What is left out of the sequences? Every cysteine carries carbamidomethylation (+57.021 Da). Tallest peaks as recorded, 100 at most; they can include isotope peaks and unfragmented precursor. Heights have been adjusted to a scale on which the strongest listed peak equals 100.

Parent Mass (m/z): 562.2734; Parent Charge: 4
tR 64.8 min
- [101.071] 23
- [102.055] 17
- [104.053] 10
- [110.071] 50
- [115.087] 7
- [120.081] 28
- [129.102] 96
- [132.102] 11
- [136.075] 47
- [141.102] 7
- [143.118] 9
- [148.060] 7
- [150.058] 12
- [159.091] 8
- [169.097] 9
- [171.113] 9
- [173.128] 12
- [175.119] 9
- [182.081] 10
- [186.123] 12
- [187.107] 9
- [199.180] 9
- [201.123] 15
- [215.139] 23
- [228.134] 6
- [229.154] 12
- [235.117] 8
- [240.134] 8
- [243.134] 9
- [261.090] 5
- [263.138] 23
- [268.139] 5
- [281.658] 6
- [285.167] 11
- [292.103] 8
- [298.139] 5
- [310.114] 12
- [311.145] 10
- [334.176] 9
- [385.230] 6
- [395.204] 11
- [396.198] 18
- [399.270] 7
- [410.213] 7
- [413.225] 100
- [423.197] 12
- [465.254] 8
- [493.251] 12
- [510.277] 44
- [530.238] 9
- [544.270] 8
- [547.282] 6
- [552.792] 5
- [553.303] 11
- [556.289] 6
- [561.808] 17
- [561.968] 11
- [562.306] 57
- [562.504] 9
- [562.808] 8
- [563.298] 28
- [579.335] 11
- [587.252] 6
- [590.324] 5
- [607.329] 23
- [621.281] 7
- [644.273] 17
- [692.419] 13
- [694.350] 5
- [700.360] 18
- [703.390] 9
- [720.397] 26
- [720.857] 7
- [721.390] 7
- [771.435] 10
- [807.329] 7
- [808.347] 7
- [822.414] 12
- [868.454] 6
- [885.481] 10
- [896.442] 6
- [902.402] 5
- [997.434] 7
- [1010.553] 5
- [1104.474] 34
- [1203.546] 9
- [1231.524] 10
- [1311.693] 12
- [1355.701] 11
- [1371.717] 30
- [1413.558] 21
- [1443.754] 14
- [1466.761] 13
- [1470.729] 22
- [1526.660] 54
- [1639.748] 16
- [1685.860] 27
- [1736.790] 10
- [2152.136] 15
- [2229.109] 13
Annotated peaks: {"182.081": "y1 +Y", "530.238": "y5", "587.252": "y6 +G", "644.273": "y7 +G", "807.329": "y8 +Y", "1104.474": "y11 +PAE", "621.281": "y12²⁺ +H", "1413.558": "y14 +GD", "1526.660": "y15 +L", "1639.748": "y16 +L", "1736.790": "y17 +P", "285.167": "b2 +QR", "413.225": "b3 +Q", "510.277": "b4 +P", "607.329": "b5 +P", "268.139": "b2-NH3", "396.198": "b3-NH3", "493.251": "b4-NH3", "703.390": "b6-NH3", "101.071": "a1", "385.230": "a3", "579.335": "a5", "298.139": "int(PAE)", "310.114": "int(GDH)", "423.197": "int(LGDH)", "102.055": "Imm-E", "110.071": "Imm-H", "136.075": "Imm-Y"}
Hits:
* QRQPPLLGDHPAEYGGPHGGY (0.99)
Modifications: none
Chemical formula: C100H144N30O30
Mass error: -0.9 ppm
Intensity explained: 39%
Bond coverage: 13 of 20
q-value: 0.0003
From protein: Heterogeneous nuclear ribonucleoprotein L (Hnrnpl, Q8R081)
Order taken from the database: Q1-R2, G8-D9, P11-E13, P17-G20

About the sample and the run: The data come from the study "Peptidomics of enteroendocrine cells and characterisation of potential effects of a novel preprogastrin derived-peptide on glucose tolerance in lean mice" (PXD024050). Sample source (organism): Mus musculus. These peptides were analyzed without prior protease digestion. Recorded on Q Exactive.